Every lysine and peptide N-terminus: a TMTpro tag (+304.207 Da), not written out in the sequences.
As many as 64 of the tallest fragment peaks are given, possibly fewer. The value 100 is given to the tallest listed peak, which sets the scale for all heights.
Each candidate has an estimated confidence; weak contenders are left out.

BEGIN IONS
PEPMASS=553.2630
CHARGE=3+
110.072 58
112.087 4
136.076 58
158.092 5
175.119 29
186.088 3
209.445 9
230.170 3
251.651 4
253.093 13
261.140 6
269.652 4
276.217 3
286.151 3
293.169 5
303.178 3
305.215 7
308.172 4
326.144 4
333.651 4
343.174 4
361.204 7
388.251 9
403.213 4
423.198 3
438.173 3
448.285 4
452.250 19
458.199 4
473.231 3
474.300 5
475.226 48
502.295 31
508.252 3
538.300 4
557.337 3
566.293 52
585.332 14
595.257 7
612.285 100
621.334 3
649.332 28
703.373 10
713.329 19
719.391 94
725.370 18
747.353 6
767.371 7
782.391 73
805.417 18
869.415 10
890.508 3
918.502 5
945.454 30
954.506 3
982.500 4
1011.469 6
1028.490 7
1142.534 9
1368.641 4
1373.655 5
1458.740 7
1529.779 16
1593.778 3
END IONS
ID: M[Oxidation]NM[Oxidation]YGLHDGQR 99%
PTMs: oxidation on M1 and oxidation on M3
Formula: C62[13C]7H109N19[15N]2O22S2
Monoisotopic mass: 1656.7673 Da
Precursor mass error: -0.1 ppm
Matched intensity: 70%
Cleavages seen: 9 of 10
Neutral mass: 1656.767 Da
Identified fragments:
immonium H 110.072
immonium R-NH3 112.087
immonium Y 136.076
y1-NH3 158.092
y1 175.119
int GQ 186.088
int HD 253.093
y2-NH3 286.151
y2 303.178
whole tag 305.215
int GLH 308.172
y3-NH3 343.174
int GLHD 423.198
int HDGQ 438.173
b1 452.250
y4-NH3 458.199
y8++ 473.231
y4 475.226
b2-CH4SO 502.295
a2 538.300
b2 566.293
y5-NH3 595.257
y5 612.285
b3-CH4SO 649.332
b3 713.329
y6 725.370
y7 782.391
b5-CH4SO 869.415
y8 945.454
b6-CH4SO 982.500
b6-H2O 1028.490
y10-CH4SO 1142.534

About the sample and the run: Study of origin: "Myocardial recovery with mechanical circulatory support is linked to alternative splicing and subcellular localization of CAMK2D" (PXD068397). The sample is from Homo sapiens. Digestion of the proteins employed trypsin. These spectra were measured on Q Exactive HF-X. Charge deconvolution was applied to those fragments whose charge was readable.